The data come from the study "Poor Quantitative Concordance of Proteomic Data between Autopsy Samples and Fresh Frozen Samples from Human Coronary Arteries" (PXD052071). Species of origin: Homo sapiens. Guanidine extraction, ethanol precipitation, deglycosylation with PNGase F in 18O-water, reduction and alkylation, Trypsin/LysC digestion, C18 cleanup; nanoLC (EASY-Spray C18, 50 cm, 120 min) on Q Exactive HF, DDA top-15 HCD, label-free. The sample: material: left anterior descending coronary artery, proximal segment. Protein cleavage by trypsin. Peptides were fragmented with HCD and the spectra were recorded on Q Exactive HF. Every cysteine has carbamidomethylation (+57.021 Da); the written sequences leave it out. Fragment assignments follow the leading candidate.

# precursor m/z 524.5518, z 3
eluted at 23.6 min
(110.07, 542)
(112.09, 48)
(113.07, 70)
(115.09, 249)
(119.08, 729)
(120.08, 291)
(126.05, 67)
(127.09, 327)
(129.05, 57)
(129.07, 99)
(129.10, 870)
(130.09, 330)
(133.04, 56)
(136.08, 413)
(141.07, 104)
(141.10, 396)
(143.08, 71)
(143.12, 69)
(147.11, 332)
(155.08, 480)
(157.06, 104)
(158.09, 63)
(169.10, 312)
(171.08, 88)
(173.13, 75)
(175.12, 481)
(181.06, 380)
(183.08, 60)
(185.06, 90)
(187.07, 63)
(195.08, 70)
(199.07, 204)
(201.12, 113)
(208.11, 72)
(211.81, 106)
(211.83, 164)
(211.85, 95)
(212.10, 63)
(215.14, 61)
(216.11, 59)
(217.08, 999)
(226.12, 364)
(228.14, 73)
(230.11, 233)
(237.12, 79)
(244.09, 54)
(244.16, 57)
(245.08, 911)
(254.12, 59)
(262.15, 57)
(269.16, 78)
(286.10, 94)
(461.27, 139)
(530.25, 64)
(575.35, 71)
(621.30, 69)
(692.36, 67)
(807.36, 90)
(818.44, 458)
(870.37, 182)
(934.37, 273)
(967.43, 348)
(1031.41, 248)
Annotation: 175.12 y1, 262.15 y2, 530.25 y4, 934.37 y7, 1031.41 y8, 245.08 b2, 158.09 y1-NH3, 870.37 y7-CH4SO, 967.43 y8-CH4SO, 217.08 a2, 226.12 internal AGP, 110.07 H immonium, 112.09 R-NH3 immonium, 133.04 C(cam) immonium
Top hit: DEAGPAPPCM[Oxidation]MHSR [0.80]; else DEAGPAPPCMM[Oxidation]HSR [0.10]
The fragments leave the site open.